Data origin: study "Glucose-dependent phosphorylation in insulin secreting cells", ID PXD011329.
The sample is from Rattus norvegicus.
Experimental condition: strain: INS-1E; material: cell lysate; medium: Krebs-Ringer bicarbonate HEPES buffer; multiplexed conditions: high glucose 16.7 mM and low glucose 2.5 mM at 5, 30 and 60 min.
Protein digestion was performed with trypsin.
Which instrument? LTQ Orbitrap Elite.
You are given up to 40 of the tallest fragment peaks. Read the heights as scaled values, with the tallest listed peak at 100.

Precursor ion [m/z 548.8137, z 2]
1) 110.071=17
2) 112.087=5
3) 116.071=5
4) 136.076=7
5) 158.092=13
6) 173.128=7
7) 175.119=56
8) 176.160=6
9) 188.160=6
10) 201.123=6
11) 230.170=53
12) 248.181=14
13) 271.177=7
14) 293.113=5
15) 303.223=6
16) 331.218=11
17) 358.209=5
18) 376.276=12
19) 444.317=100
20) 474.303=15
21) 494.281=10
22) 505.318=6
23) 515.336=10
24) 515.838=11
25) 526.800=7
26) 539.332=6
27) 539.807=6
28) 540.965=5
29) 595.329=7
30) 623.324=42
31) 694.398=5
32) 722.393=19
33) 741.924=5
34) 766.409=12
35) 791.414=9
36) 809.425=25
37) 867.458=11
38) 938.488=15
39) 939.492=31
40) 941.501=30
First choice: [TMT6plex]-TYEVSLR
How sure: 99%
Modified residues: a TMT 6/10/11-plex tag on the N-terminus; Formula: C46[13C]4H82N11[15N]O15; Calculated monoisotopic mass: 1095.6127 Da; Mass error: +0.1 ppm; Bond coverage: 6 of 6; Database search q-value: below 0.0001; Species: Rattus norvegicus; Precursor neutral mass: 1095.613 Da
Labelled peaks:
112.087,imm(R-17)
136.076,imm(Y)
158.092,y1-17
175.119,y1
230.170,whole tag
271.177,y2-17
303.223,a1
331.218,b1
358.209,y3-17
474.303,y4
494.281,b2
539.807,precursor-18^2
595.329,a3
623.324,b3
694.398,a4
722.393,b4
766.409,y6
791.414,b5-18
809.425,b5